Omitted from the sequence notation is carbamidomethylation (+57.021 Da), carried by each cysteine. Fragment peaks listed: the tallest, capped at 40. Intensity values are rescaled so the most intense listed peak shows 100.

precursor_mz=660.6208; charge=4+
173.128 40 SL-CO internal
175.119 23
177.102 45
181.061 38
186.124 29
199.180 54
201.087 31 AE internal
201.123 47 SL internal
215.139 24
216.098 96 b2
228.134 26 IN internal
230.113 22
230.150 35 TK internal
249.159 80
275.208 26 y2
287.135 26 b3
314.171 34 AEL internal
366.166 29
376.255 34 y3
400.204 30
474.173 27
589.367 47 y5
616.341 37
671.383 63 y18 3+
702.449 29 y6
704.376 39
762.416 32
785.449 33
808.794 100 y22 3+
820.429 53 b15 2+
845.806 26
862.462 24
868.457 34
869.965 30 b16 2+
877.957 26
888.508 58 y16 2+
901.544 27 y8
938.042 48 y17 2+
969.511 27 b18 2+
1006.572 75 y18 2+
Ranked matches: {"SQAELVHVYSLRNAAVAQINVTKK": "90%"}
Modifications: none
Precursor mass error: -0.5 ppm
Share of listed intensity explained: 59%
Bonds covered: 11 of 23
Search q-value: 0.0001
From protein: RE66761p (Tom70, Q8MT29)
Protein positions: 544-567
Protein's organism: Drosophila melanogaster
Neutral mass: 2638.454 Da
Residues the ladder does not order: S1-Q2, E4-V6, Y9-A15, A17-Q18, N20-V21

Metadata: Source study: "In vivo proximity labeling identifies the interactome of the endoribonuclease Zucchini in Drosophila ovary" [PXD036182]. The sample comes from Drosophila melanogaster. Sample conditions: material: ovary; genotype: transgenic Zucchini-TurboID; treatment: bait: Zucchini-TurboID; extract: streptavidin-enriched biotinylated peptides. Digestion: trypsin. Fragment spectra were generated by HCD and measured on Orbitrap Eclipse.